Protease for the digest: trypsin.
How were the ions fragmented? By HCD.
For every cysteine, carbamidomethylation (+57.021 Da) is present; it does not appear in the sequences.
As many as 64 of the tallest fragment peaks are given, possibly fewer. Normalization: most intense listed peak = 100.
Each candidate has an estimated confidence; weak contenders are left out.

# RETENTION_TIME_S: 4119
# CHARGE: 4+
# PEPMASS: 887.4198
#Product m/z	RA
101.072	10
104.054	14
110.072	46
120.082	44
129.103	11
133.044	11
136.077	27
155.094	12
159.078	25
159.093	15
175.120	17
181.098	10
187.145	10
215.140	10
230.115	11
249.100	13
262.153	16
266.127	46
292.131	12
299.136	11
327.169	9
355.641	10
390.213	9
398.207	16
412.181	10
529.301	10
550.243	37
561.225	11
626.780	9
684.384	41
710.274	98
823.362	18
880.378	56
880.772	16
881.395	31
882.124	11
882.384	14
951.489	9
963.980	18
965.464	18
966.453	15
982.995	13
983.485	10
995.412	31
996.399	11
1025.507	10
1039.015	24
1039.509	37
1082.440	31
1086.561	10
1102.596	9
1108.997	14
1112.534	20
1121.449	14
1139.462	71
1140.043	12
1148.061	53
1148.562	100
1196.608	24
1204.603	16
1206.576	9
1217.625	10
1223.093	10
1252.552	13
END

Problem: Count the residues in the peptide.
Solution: It contains 32 residues.

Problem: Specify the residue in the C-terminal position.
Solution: R (arginine).

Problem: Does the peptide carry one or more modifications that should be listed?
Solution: Modifications to report: none.

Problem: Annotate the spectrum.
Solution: 175.120 (y1) | 262.153 (y2) | 390.213 (y3) | 550.243 (y4) | 710.274 (y5) | 355.641 (y5²⁺) | 823.362 (y6) | 412.181 (y6²⁺) | 880.378 (y7) | 995.412 (y8) | 1082.440 (y9) | 1139.462 (y10) | 1252.552 (y11) | 626.780 (y11²⁺) | 1108.997 (y20²⁺) | 159.078 (b2) | 230.115 (b3) | 529.301 (b6) | 1039.015 (b19²⁺) | 1112.534 (b20²⁺) | 1148.061 (b21²⁺) | 1204.603 (b22²⁺) | 1121.449 (y10-H2O) | 561.225 (y10-H2O²⁺) | 299.136 (b4-H2O) | 398.207 (b5-H2O) | 101.072 (imm Q) | 104.054 (imm M) | 120.082 (imm F) | 133.044 (imm C(cam)) | 136.077 (imm Y) | 159.093 (imm W) | 1039.509 (b19²⁺ iso1) | 1148.562 (b21²⁺ iso1)

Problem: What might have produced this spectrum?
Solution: TGASVLNKWQMNPYDRGSAFAIGSDGLCCQSR, 99%

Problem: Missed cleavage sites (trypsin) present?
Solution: Yes, 2: after K8 and R16.

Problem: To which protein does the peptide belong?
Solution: ATP-dependent RNA helicase DDX1 (DDX1, Q92499), residues 83 to 114.